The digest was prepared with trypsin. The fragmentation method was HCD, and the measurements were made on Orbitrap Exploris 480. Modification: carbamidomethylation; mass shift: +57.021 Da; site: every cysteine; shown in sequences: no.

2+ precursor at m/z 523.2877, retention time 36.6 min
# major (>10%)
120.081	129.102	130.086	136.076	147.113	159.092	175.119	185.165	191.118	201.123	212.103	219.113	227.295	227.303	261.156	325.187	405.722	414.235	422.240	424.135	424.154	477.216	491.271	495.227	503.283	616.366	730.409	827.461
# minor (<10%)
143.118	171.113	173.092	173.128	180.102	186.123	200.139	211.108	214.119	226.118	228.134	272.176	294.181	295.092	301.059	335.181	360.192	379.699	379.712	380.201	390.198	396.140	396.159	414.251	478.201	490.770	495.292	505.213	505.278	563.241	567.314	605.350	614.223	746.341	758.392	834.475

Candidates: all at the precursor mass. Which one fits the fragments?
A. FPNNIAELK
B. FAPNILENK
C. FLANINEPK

B

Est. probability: 99%
Peak assignments:
* 147.11 = y1
* 261.16 = y2
* 390.20 = y3
* 503.28 = y4
* 616.37 = y5
* 730.41 = y6
* 827.46 = y7
* 414.24 = y7++
* 219.11 = b2
* 129.10 = y1-H2O
* 130.09 = y1-NH3
* 405.72 = y7-NH3++
* 191.12 = a2
* 325.19 = int. PNI
* 567.31 = int. PNILE
* 120.08 = immonium F